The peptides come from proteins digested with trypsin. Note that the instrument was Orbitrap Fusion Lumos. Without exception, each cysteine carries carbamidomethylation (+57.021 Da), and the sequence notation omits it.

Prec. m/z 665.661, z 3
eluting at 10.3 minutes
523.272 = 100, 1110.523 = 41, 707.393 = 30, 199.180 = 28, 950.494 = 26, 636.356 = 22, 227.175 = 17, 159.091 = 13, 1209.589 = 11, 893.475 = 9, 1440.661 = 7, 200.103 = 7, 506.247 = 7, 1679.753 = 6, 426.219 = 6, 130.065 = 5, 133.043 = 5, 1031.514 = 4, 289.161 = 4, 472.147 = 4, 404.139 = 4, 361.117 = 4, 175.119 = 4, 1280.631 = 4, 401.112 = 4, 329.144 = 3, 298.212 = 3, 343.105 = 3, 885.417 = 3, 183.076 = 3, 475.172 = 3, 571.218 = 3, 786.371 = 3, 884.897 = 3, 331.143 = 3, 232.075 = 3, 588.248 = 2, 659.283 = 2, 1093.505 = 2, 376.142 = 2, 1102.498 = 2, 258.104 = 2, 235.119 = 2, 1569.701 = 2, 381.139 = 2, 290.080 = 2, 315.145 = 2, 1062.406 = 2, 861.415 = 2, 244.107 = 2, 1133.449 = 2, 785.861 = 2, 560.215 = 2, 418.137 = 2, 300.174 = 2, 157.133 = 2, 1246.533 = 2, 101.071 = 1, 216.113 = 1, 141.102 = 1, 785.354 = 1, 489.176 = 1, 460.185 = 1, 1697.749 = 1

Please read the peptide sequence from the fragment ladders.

Precursor at m/z 665.661 and 3+, hence neutral mass 1993.961 Da.

The y-ion series, read from the C-terminus, with a start of 19.018 (water plus a proton):
y1 175.119: +156.101 = R
y2 289.161: +114.042 = N
y3 426.219: +137.058 = H
y4 523.272: +97.053 = P
y5 636.356: +113.084 = L/I
y6 707.393: +71.037 = A
y7 893.475: +186.082 = W
y8 950.494: +57.019 = G
y9 1110.523: +160.029 = C(+57.02)
y10 1209.589: +99.066 = V
y11 1280.631: +71.042 = A
y12 1440.661: +160.030 = C(+57.02)
y13 1569.701: +129.040 = E
y14 1697.749: +128.048 = Q
MH+ exceeds the last y ion by 297.22, corresponding to an unassigned stretch

In the b series, reading runs from the N-terminus and begins at a proton (1.007):
b2 227.175: +226.168 = possibly L/I + L/I
b3 298.212: +71.037 = A
b(n) 1102.498: +804.286 = an unassigned stretch

Partial sequence: [gap 226.168]AQECAVCGWALPHNR. L is written for L/I.

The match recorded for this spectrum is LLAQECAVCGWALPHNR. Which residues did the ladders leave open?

226.168 Da is LL, whose residues add up to 226.168.
Total: 1993.961 Da calculated, 1993.961 Da from the precursor.

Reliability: very strong
Explained peaks: 175.119 = y1 | 289.161 = y2 | 426.219 = y3 | 523.272 = y4 | 636.356 = y5 | 707.393 = y6 | 893.475 = y7 | 950.494 = y8 | 1110.523 = y9 | 1209.589 = y10 | 1280.631 = y11 | 1440.661 = y12 | 1569.701 = y13 | 785.354 = y13++ | 1697.749 = y14 | 884.897 = y15++ | 227.175 = b2 | 298.212 = b3 | 1102.498 = b10 | 506.247 = y4-NH3 | 1093.505 = y9-NH3 | 1679.753 = y14-H2O | 199.180 = a2 | 200.103 = internal AQ | 216.113 = internal GW-CO | 232.075 = internal CA | 235.119 = internal PH | 244.107 = internal GW | 290.080 = internal EC | 315.145 = internal GWA | 329.144 = internal AQE | 331.143 = internal CAV | 343.105 = internal ECA-H2O | 361.117 = internal ECA | 404.139 = internal CGW | 418.137 = internal QEC | 460.185 = internal ECAV | 475.172 = internal CGWA | 489.176 = internal AQEC | 101.071 = immonium Q | 133.043 = immonium C(cam) | 159.091 = immonium W | 785.861 = y13++ M+1